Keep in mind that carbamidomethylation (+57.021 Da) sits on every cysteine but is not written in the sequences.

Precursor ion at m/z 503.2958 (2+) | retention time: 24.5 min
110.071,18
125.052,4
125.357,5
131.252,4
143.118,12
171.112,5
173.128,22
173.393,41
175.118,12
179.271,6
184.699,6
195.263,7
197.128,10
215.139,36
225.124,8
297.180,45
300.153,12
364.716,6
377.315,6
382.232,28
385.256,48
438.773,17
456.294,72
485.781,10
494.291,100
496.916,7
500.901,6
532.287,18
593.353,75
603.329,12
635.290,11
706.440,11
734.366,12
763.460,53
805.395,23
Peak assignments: 175.118: y1; 385.256: y3; 456.294: y4; 593.353: y5; 297.180: y5^2; 706.440: y6; 763.460: y7; 382.232: y7^2; 438.773: y8^2; 300.153: b3; 225.124: b2-H2O; 532.287: b5-H2O; 603.329: b6-H2O; 215.139: a2; 494.291: prec-H2O^2; 143.118: internal LG-CO; 171.112: internal LG; 110.071: Imm-H
Suggested sequence: ELGLHAPIR [0.99]
Modified residues: none; Theoretical neutral mass: 1004.5767 Da; Error: +0.3 ppm; Bonds covered: 7 of 8; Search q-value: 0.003

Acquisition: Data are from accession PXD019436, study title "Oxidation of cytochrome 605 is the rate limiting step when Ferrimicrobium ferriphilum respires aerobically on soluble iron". organism=Ferrimicrobium acidiphilum DSM 19497. Digestion protease: trypsin. Instrument = Orbitrap Fusion; fragmentation = HCD.